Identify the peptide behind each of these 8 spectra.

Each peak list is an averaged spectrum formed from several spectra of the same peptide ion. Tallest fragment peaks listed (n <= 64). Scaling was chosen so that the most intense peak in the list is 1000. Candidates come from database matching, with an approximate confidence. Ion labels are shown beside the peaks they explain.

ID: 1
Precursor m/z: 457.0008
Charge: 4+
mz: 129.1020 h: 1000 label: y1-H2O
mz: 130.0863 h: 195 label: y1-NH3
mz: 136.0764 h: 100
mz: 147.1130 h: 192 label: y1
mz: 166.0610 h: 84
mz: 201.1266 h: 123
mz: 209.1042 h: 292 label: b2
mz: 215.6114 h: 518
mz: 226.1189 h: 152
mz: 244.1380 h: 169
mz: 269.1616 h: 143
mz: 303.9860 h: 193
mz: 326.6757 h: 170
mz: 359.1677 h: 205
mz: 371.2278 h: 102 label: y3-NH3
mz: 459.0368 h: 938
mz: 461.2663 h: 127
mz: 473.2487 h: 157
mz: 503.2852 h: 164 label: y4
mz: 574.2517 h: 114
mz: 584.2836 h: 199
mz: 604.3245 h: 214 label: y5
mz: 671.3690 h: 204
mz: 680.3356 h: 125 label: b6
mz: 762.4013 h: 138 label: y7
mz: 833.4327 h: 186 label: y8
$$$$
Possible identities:
#1 AHKDLDLAKASATDQLK [90%]
Formula: C78H133N23O27

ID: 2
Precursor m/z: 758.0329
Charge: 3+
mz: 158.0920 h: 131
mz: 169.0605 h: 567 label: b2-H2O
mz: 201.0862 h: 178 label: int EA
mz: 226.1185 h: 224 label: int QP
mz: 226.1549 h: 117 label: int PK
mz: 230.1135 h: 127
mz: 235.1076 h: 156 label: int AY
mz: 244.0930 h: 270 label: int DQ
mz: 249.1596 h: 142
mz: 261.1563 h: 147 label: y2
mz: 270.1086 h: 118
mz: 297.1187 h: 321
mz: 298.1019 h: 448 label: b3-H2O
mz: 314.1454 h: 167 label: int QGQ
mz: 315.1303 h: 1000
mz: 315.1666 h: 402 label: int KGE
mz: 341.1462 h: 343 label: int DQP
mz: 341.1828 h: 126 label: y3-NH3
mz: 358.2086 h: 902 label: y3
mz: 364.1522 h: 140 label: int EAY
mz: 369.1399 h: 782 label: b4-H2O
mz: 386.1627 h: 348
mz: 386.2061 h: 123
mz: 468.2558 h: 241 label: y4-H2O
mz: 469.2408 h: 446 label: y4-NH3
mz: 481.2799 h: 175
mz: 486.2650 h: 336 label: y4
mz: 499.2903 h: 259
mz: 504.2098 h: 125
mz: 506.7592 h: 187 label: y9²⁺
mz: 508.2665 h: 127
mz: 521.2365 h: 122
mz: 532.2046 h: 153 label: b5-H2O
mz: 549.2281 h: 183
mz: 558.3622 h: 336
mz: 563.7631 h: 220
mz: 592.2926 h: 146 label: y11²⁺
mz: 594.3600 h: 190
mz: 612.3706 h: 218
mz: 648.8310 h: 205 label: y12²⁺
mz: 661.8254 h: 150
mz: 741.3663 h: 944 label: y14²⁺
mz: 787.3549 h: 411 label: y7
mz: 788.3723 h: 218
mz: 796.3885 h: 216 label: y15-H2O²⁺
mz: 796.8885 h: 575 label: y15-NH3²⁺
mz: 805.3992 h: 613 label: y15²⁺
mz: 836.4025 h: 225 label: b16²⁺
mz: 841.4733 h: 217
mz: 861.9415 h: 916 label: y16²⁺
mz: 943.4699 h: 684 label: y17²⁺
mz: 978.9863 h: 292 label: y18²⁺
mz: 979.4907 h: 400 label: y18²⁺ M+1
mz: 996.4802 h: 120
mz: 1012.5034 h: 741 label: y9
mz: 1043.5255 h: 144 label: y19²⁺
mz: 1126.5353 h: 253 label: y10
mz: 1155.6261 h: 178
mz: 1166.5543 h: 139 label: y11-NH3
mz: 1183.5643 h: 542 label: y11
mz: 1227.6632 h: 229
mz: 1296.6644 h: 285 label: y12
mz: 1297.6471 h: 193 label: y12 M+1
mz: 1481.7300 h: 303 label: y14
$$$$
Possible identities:
#1 AN[Deamidated]EAYLQGQLGNPKGEDQPNK [98%]
Formula: C96H150N28O36

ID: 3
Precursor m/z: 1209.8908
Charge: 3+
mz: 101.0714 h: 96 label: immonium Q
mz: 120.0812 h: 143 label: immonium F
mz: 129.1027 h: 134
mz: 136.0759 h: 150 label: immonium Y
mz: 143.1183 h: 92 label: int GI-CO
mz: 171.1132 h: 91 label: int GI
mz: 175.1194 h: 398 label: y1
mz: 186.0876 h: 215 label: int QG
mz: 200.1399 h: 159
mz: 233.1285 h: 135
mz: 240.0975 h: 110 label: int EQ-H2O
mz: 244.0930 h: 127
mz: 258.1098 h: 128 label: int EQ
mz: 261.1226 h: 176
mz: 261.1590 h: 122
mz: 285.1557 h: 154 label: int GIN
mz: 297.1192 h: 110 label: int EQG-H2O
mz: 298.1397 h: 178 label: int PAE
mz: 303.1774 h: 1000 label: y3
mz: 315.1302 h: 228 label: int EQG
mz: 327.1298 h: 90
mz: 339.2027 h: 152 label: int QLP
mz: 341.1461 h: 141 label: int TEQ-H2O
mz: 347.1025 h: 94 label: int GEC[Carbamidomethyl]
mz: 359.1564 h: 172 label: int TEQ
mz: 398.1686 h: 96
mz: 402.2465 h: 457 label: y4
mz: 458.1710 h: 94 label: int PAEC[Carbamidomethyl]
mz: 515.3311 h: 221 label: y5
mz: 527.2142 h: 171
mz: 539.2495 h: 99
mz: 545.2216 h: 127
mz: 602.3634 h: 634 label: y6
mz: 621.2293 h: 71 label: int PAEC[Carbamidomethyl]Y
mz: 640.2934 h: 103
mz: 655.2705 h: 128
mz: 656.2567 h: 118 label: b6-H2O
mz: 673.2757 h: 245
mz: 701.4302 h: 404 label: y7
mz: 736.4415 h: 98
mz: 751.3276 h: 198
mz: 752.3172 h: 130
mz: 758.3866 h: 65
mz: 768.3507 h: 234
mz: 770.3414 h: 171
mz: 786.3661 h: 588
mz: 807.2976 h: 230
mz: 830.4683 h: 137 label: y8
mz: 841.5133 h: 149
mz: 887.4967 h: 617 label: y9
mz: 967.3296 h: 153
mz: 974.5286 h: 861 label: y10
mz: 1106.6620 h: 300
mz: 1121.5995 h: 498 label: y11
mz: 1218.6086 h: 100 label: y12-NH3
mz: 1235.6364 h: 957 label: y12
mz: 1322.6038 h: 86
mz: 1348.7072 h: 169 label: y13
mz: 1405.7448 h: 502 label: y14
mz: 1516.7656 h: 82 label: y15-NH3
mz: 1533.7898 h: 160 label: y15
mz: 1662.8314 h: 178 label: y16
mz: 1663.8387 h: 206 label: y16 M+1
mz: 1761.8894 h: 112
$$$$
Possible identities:
#1 ADETEQLPAEC[Carbamidomethyl]YGEC[Carbamidomethyl]IVEQGINFSGEVSLVGAR [98%]
Formula: C153H239N41O57S2

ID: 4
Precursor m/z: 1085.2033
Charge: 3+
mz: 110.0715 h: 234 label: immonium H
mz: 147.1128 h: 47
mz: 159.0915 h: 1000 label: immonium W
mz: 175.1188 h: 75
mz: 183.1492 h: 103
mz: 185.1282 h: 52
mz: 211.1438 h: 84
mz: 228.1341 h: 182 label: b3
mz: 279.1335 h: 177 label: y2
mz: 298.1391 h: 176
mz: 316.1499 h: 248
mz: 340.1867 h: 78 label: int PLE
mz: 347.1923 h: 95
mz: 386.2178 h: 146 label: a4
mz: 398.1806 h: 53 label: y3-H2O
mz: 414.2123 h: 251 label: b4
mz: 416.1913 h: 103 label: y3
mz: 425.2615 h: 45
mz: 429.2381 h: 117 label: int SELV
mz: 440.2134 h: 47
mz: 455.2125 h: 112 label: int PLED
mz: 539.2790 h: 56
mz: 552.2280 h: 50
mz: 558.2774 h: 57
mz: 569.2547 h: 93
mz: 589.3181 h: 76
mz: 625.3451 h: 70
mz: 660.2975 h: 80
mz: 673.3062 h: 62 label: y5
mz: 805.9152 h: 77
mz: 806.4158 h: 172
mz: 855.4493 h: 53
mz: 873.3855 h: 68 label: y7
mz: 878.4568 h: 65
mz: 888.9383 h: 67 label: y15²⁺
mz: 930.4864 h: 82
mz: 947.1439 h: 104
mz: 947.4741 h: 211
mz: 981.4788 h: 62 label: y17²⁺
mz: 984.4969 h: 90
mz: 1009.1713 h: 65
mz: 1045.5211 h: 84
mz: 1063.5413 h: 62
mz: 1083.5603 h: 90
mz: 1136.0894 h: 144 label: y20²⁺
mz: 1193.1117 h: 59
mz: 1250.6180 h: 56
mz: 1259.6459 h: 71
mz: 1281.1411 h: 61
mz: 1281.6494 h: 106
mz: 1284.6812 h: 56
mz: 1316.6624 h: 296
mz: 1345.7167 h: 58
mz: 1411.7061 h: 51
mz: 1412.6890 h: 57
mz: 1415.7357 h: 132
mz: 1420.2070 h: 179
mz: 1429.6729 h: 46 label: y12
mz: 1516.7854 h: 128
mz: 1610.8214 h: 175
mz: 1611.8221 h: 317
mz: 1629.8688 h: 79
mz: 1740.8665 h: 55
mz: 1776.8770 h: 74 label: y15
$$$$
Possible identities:
#1 AGVWPLEDN[Deamidated]PLVNAPHIQSELVAEWAHPY [90%]
Formula: C151H217N37O44

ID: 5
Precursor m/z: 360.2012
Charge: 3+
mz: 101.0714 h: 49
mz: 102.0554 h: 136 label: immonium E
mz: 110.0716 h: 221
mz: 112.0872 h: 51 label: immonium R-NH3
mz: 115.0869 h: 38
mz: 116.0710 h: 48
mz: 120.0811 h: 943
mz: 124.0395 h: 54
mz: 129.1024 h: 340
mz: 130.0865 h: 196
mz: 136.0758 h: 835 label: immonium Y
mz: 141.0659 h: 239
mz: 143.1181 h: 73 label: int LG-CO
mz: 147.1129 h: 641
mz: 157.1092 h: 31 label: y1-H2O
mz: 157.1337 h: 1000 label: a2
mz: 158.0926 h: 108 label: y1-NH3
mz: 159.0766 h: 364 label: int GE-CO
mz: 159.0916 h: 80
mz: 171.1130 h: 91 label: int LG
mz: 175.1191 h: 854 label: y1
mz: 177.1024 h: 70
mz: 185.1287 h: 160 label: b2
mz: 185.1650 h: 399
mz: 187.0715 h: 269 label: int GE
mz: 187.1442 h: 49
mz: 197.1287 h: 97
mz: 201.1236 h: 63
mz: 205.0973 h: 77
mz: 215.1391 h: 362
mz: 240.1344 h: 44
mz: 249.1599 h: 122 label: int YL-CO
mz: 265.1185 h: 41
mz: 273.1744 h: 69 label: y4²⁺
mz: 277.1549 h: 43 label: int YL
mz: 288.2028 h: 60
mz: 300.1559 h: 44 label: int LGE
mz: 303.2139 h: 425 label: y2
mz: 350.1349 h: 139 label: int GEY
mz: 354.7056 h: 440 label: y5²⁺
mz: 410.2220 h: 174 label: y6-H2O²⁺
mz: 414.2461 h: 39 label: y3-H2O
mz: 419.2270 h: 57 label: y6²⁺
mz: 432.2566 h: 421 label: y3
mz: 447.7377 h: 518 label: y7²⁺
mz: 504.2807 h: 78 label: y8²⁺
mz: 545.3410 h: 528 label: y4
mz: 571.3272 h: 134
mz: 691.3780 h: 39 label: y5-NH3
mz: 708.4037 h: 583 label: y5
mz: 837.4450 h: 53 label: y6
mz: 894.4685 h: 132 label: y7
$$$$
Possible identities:
#1 ALGEYLEKR [99%]
Formula: C48H79N13O15

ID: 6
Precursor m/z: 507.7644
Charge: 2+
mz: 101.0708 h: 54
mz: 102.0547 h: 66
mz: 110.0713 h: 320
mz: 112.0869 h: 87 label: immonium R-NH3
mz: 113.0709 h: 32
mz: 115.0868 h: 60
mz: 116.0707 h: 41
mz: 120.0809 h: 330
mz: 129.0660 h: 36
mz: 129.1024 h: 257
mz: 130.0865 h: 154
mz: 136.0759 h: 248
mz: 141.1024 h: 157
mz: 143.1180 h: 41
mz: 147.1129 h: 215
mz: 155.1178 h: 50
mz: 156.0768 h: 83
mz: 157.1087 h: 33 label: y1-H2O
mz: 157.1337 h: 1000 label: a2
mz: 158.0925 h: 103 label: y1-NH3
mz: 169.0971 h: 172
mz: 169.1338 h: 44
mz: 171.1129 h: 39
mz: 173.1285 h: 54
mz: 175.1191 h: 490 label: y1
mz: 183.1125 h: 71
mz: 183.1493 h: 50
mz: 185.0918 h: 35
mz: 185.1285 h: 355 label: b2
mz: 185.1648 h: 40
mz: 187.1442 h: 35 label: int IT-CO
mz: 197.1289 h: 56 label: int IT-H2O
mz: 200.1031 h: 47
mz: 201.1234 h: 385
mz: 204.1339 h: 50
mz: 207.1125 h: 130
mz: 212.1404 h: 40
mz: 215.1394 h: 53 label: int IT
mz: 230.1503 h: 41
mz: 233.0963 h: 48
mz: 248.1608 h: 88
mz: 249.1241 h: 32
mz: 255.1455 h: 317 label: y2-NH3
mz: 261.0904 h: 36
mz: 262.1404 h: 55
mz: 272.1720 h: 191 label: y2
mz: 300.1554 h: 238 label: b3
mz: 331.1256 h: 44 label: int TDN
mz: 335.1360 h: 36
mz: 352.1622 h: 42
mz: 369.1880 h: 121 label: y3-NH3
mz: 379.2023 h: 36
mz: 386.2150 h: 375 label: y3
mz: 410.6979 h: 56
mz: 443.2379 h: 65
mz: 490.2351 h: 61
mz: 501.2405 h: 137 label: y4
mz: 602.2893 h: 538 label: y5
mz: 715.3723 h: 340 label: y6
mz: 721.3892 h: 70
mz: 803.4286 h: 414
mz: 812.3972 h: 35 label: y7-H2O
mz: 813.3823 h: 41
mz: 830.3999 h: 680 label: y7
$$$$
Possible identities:
#1 ALDITDNPR [99%]
Formula: C42H71N13O16

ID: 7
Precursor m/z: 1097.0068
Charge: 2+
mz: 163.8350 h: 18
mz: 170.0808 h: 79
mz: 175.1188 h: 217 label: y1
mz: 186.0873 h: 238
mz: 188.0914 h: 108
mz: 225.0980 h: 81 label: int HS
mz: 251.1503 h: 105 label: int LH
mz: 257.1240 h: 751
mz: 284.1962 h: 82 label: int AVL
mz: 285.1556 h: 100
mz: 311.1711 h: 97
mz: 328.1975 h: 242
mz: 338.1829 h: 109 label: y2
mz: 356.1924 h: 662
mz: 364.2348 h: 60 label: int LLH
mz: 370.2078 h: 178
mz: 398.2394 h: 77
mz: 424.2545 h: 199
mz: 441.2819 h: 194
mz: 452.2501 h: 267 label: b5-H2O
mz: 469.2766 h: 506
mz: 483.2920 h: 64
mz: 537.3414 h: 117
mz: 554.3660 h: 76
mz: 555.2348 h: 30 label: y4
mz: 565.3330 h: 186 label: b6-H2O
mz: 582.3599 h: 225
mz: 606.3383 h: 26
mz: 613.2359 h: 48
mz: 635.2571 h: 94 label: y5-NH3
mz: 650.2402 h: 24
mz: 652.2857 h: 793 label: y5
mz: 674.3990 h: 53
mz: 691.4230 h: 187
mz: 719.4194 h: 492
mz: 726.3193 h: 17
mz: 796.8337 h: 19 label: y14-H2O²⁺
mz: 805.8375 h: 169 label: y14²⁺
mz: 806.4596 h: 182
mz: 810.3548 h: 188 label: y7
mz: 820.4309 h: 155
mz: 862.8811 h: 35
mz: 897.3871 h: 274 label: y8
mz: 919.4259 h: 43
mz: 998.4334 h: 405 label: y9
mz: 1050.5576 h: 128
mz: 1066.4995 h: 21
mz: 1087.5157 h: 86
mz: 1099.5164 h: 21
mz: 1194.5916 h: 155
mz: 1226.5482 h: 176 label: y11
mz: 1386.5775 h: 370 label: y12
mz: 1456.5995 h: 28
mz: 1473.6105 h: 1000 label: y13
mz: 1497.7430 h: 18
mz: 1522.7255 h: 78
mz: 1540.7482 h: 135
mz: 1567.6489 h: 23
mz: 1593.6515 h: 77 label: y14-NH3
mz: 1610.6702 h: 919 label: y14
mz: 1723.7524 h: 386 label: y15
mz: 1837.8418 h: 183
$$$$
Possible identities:
#1 AN[Deamidated]AVLLHSC[Carbamidomethyl]EVTSGTPGC[Carbamidomethyl]YR [99%]
Formula: C91H145N27O32S2

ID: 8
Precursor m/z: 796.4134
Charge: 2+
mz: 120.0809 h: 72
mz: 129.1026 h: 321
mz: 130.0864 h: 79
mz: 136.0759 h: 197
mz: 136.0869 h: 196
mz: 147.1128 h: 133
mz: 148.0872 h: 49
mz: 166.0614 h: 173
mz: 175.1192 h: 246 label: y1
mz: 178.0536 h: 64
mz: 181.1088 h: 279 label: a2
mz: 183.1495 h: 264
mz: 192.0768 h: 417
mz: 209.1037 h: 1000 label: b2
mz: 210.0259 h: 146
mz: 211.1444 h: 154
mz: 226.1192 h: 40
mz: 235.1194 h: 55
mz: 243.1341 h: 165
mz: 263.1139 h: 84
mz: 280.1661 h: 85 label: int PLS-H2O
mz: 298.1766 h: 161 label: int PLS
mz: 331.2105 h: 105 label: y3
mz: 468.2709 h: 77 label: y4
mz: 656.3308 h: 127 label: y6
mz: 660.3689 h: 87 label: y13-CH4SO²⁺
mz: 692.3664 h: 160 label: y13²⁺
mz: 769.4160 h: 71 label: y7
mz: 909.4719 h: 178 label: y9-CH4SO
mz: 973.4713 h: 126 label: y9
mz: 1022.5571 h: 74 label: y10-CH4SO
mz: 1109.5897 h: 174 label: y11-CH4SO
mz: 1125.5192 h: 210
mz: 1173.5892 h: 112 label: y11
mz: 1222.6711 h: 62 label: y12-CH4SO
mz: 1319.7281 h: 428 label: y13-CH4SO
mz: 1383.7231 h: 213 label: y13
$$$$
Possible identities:
#1 AHPLSLGM[Oxidation]LGMHGVR [99%]
Formula: C68H114N22O18S2

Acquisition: Material from Escherichia coli was analysed. The peptide ions were fragmented by HCD.